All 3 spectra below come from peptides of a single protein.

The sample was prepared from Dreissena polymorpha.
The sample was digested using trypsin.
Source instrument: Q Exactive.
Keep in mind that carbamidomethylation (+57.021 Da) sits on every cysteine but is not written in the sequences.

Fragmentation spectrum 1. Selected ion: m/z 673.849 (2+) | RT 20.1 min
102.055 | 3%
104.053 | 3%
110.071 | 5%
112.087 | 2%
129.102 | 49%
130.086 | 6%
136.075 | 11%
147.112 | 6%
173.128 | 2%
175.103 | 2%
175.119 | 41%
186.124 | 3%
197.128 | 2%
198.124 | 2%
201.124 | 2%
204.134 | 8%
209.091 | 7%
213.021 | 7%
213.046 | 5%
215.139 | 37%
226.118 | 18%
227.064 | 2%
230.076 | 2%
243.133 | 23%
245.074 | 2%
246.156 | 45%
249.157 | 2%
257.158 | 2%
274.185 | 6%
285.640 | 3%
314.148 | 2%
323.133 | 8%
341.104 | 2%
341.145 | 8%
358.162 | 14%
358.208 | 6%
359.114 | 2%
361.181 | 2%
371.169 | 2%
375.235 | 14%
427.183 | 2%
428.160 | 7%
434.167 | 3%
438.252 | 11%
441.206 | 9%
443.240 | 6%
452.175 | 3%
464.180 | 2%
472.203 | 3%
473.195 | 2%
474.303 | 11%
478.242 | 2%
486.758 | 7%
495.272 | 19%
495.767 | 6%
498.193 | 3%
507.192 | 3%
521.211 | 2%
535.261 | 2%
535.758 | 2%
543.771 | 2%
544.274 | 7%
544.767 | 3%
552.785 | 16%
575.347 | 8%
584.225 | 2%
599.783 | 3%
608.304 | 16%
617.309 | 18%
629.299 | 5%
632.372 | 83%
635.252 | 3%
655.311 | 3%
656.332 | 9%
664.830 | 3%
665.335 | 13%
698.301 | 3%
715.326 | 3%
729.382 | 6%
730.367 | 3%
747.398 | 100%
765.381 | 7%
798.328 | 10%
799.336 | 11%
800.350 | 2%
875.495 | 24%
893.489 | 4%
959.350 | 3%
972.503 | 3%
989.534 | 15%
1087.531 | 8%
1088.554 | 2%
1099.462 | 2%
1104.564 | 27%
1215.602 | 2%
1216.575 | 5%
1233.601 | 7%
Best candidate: IEDNKDGTVTVR (confident)
Peak identities: 102.055 immonium E, 112.087 immonium R-NH3, 173.128 TV-CO internal, 175.119 y1, 201.124 TV internal, 215.139 a2, 230.076 DN internal, 243.133 b2, 257.158 y2-NH3, 274.185 y2, 358.162 b3, 358.208 y3-NH3, 375.235 y3, 438.252 y8^2, 472.203 b4, 473.195 DNKD internal, 474.303 y4, 486.758 y9-NH3^2, 495.272 y9^2, 544.274 y10-NH3^2, 552.785 y10^2, 575.347 y5, 608.304 y11-H2O^2, 617.309 y11^2, 632.372 y6, 665.335 parent-NH3^2, 698.301 b6-NH3, 715.326 b6, 729.382 y7-H2O, 730.367 y7-NH3, 747.398 y7, 875.495 y8, 972.503 y9-NH3, 989.534 y9, 1087.531 y10-NH3, 1104.564 y10, 1215.602 y11-H2O, 1216.575 y11-NH3, 1233.601 y11

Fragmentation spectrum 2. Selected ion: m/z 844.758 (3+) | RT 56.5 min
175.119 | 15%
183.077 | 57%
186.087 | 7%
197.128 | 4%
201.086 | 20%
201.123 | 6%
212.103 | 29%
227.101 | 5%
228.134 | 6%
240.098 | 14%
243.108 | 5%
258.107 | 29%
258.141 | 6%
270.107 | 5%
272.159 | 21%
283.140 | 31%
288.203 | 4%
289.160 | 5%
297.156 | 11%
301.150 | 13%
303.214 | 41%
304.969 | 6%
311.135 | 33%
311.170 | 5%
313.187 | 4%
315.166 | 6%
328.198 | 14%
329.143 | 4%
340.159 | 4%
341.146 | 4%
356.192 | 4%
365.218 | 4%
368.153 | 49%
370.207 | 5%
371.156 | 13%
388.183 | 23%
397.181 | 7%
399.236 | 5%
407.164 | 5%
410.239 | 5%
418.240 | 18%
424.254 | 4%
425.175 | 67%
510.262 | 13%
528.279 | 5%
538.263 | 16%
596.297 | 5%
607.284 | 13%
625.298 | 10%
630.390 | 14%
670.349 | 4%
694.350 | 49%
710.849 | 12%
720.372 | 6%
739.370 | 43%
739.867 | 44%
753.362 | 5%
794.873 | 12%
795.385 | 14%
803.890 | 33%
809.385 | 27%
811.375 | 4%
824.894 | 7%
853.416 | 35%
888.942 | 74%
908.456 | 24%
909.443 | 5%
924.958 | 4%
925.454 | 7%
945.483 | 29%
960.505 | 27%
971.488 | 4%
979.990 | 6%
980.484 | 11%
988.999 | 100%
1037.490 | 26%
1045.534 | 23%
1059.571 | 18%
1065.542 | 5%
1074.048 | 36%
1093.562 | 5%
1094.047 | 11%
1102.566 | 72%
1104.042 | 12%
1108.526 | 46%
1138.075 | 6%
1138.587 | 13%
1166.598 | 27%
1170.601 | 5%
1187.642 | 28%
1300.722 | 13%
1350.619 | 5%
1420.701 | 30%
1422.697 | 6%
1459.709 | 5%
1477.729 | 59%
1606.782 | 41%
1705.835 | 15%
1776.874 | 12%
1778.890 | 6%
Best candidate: EAGAGGLSIAVEGPSKAEVDFEDRK (confident)
Peak identities: 183.077 b2-H2O, 186.087 GAG internal, 201.086 b2, 201.123 LS internal, 228.134 GGL internal, 240.098 b3-H2O, 243.108 GAGG internal, 258.107 b3, 272.159 SIA internal, 301.150 a4, 303.214 y2, 311.135 b4-H2O, 313.187 PSK internal, 315.166 GGLS internal, 329.143 b4, 368.153 b5-H2O, 370.207 GPSK internal, 371.156 EGPS internal, 418.240 y3, 425.175 b6-H2O, 538.263 b7-H2O, 625.298 b8-H2O, 694.350 y5, 710.849 y12^2, 739.370 y13^2, 739.867 b17-NH3^2, 794.873 y14-H2O^2, 795.385 y14-NH3^2, 803.890 y14^2, 809.385 y6, 853.416 y15^2, 888.942 y16^2, 908.456 y7, 945.483 y17^2, 979.990 y18-H2O^2, 980.484 y18-NH3^2, 988.999 y18^2, 1037.490 y8, 1045.534 y19^2, 1065.542 y20-NH3^2, 1074.048 y20^2, 1093.562 y21-H2O^2, 1094.047 y21-NH3^2, 1102.566 y21^2, 1108.526 y9, 1138.075 y22^2, 1166.598 y23^2, 1420.701 y12, 1459.709 y13-H2O, 1477.729 y13, 1606.782 y14, 1705.835 y15, 1776.874 y16

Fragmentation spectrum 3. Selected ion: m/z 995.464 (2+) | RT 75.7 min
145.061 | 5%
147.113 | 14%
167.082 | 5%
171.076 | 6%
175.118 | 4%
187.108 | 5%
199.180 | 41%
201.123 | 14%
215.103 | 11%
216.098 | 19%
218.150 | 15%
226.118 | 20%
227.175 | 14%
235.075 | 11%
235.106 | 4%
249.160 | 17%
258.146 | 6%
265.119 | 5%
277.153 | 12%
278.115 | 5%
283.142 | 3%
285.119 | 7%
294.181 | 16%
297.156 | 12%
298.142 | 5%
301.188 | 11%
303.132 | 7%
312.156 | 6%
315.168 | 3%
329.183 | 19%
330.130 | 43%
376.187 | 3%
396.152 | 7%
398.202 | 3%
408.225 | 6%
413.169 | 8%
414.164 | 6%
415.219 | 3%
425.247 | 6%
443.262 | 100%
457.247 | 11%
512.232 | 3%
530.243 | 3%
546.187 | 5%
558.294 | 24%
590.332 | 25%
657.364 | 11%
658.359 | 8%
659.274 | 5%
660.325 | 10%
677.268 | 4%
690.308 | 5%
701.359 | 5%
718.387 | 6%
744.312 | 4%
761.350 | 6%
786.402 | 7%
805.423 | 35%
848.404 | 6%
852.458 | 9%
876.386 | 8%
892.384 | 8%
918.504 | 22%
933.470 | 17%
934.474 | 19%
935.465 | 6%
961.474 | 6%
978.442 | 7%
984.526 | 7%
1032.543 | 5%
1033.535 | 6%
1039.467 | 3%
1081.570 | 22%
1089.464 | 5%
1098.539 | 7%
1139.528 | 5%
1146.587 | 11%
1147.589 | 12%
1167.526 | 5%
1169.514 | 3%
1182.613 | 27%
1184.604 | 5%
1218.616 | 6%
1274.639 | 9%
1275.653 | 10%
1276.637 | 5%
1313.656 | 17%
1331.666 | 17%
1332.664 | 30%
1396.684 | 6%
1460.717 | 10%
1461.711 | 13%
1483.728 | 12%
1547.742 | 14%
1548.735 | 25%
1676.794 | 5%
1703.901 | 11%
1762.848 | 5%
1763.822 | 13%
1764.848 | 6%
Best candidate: VDDLSM[Oxidation]MTYLSQFPQAK (confident)
Peak identities: 147.113 y1, 187.108 a2, 201.123 y2-NH3, 215.103 b2, 218.150 y2, 297.156 PQA internal, 329.183 y3-NH3, 330.130 b3, 443.262 y4, 512.232 b5-H2O, 530.243 b5, 590.332 y5, 659.274 b6-H2O, 701.359 y6-NH3, 718.387 y6, 805.423 y7, 918.504 y8, 1081.570 y9, 1182.613 y10, 1313.656 y11, 1483.728 y13-CH4SO

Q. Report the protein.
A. Uncharacterized protein (DPMN_118122, A0A9D4JN80).